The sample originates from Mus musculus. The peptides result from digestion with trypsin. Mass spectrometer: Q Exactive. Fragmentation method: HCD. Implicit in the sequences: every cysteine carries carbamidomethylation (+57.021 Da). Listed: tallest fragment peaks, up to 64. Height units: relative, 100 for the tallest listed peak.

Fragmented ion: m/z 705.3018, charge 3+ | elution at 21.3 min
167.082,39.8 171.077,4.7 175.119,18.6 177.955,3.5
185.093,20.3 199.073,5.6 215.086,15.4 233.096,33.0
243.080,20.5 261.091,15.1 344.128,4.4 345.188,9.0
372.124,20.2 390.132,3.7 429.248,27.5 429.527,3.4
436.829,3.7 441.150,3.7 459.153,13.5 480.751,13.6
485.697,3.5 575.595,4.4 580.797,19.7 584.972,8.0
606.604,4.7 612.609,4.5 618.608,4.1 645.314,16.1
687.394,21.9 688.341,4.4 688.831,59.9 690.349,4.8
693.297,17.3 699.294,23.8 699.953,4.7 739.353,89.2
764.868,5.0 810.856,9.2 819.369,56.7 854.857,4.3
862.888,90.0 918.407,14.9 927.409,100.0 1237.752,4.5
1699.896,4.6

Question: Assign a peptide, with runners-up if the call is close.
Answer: EMESCTSEAERDGSGANKR (prob. 99%)

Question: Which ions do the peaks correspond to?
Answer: {"175.119": "y(1)", "345.188": "y(7)²⁺", "480.751": "y(9)²⁺", "580.797": "y(11)²⁺", "645.314": "y(12)²⁺", "688.831": "y(13)²⁺", "739.353": "y(14)²⁺", "819.369": "y(15)²⁺", "862.888": "y(16)²⁺", "575.595": "y(16)³⁺", "927.409": "y(17)²⁺", "618.608": "y(17)³⁺", "261.091": "b(2)", "390.132": "b(3)", "810.856": "y(15)-NH3²⁺", "918.407": "y(17)-H2O²⁺", "243.080": "b(2)-H2O", "372.124": "b(3)-H2O", "459.153": "b(4)-H2O", "233.096": "a(2)", "699.294": "prec-H2O³⁺"}